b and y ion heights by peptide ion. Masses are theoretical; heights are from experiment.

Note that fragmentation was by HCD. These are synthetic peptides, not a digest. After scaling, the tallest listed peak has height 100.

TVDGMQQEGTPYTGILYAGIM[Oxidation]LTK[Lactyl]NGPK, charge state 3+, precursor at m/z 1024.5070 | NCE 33
1. 147.1128; 22 y1
2. 201.1234; 45 b2
3. 244.1656; 37 y2
4. 301.1870; 26 y3
5. 316.1503; 12 b3
6. 415.2299; 31 y4
7. 615.3461; 29 y5
8. 632.2708; 18 b6
9. 716.3937; 43 y6
10. 829.4778; 40 y7
11. 889.3720; 15 b8
12. 976.5132; 60 y8
13. 1047.4412; 35 b10
14. 1089.5973; 20 y9
15. 1146.6188; 100 y10
16. 1217.6559; 63 y11
17. 1380.7191; 57 y12
18. 1465.6263; 34 b14
19. 1493.8032; 14 y13

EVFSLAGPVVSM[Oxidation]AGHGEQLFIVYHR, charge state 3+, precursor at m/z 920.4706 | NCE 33
1. 175.1190; 98 y1
2. 229.1183; 100 b2
3. 312.1779; 20 y2
4. 376.1867; 40 b3
5. 463.2187; 20 b4
6. 475.2412; 46 y3
7. 574.3096; 58 y4
8. 687.3937; 36 y5
9. 699.8675; 13 y11^2
10. 834.4621; 23 y6
11. 880.9305; 21 y15^2
12. 930.4647; 21 y16^2
13. 1028.5253; 56 y18^2
14. 1057.0360; 90 y19^2
15. 1075.6047; 21 y8
16. 1092.5546; 61 y20^2
17. 1093.5511; 93 b21^2
18. 1149.0966; 22 y21^2
19. 1261.6688; 80 y10
20. 1266.1469; 17 y23^2
21. 1398.7277; 30 y11
22. 1455.7491; 58 y12
23. 1526.7863; 34 y13
24. 1760.8538; 17 y15

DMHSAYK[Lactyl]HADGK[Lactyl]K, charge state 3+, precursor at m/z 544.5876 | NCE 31
1. 147.1128; 100 y1
2. 247.0747; 7 b2
3. 347.2289; 4 y2
4. 364.1903; 52 y6^2
5. 384.1336; 43 b3
6. 404.2504; 45 y3
7. 464.2484; 15 y7^2
8. 471.1656; 8 b4
9. 519.2773; 35 y4
10. 521.7242; 6 b8^2
11. 542.2028; 32 b5
12. 545.7800; 20 y8^2
13. 581.2986; 23 y9^2
14. 590.3144; 54 y5
15. 614.7562; 17 b10^2
16. 624.8146; 92 y10^2
17. 643.2670; 5 b11^2
18. 693.3441; 33 y11^2
19. 705.2661; 18 b6
20. 727.3734; 58 y6
21. 905.3822; 13 b7
22. 927.4894; 7 y7
23. 1090.5527; 10 y8
24. 1248.6219; 12 y10

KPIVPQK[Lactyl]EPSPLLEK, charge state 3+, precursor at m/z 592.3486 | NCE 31
1. 147.1128; 88 y1
2. 226.1550; 13 b2
3. 276.1554; 25 y2
4. 300.1918; 4 y5^2
5. 339.2391; 5 b3
6. 343.7078; 2 y6^2
7. 392.2342; 33 y7^2
8. 432.2711; 28 b7^2
9. 438.3075; 49 b4
10. 456.7555; 4 y8^2
11. 496.7924; 7 b8^2
12. 502.3235; 2 y4
13. 535.3602; 1 b5
14. 599.3763; 25 y5
15. 637.3611; 2 b11^2
16. 663.4188; 32 b6
17. 669.3692; 2 y11^2
18. 686.4083; 11 y6
19. 775.4454; 3 y13^2
20. 783.4611; 100 y7
21. 863.5349; 6 b7
22. 912.5037; 14 y8
23. 992.5775; 8 b8
24. 1112.6198; 5 y9

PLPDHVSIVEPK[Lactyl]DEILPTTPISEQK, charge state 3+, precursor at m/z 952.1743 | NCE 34
1. 147.1128; 3 y1
2. 211.1441; 11 b2
3. 275.1714; 5 y2
4. 351.1951; 2 y6^2
5. 404.2140; 2 y3
6. 423.2238; 2 b4
7. 430.2372; 1 b8^2
8. 491.2460; 19 y4
9. 500.7691; 6 y9^2
10. 544.2928; 2 b10^2
11. 557.3112; 2 y10^2
12. 560.2827; 6 b5
13. 659.3511; 15 b6
14. 692.8772; 1 b12^2
15. 701.3828; 43 y6
16. 746.3832; 7 b7
17. 750.3907; 5 b13^2
18. 802.4305; 12 y7
19. 814.9119; 4 b14^2
20. 859.4672; 14 b8
21. 903.4782; 7 y8
22. 958.5356; 22 b9
23. 1000.5309; 100 y9
24. 1087.5782; 51 b10
25. 1113.6150; 24 y10
26. 1226.6991; 4 y11
27. 1355.7417; 2 y12
28. 1384.7471; 3 b12
29. 1470.7687; 4 y13
30. 1499.7740; 2 b13
31. 1628.8167; 5 b14
32. 1854.9847; 2 b16

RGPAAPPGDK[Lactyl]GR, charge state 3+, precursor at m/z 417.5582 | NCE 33
1. 175.1190; 17 y1
2. 232.1404; 12 y2
3. 351.1825; 27 y6^2
4. 382.2197; 31 b4
5. 399.7089; 17 y7^2
6. 432.2565; 34 y3
7. 453.2568; 100 b5
8. 604.3049; 31 y5
9. 701.3577; 83 y6